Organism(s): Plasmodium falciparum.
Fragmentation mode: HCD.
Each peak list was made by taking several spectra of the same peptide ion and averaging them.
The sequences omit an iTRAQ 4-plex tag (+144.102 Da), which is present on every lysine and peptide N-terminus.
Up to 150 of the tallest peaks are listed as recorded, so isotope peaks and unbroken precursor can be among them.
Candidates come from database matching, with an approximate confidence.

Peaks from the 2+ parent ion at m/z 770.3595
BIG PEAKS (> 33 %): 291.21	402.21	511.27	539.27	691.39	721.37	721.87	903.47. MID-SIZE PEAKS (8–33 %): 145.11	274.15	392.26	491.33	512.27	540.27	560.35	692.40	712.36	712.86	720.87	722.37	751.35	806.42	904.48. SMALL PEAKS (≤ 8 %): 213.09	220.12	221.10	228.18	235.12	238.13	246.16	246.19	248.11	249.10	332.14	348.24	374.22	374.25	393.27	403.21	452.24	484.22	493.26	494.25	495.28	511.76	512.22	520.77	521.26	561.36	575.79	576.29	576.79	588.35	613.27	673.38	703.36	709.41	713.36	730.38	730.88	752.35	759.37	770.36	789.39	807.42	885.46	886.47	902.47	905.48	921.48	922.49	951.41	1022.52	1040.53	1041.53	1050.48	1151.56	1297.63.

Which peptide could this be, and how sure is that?
EQHPDMS[Phospho]VTK
Chance of being right: 0.99

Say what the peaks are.
291.21 [y1], 392.26 [y2], 491.33 [y3], 274.15 [b1], 402.21 [b2], 539.27 [b3], 751.35 [b5], 374.25 [y2-18], 560.35 [y4-98], 691.39 [y5-98], 806.42 [y6-98], 903.47 [y7-98], 452.24 [y7-98(2+)], 1040.53 [y8-98], 520.77 [y8-98(2+)], 521.26 [b3-18], 951.41 [b7-98], 1050.48 [b8-98], 246.16 [a1], 374.22 [a2], 511.27 [a3], 721.37 [parent-98(2+)], 770.36 [parent(2+)], 213.09 [int(PD)], 235.12 [int(HP)], 145.11 [tag ion], 393.27 [y2 isotope], 403.21 [b2 isotope], 512.27 [a3 isotope], 540.27 [b3 isotope], 561.36 [y4-98 isotope], 692.40 [y5-98 isotope], 721.87 [parent-98(2+) isotope], 722.37 [parent-98(2+) 2nd isotope], 752.35 [b5 isotope], 807.42 [y6-98 isotope], 904.48 [y7-98 isotope], 905.48 [y7-98 2nd isotope], 1041.53 [y8-98 isotope]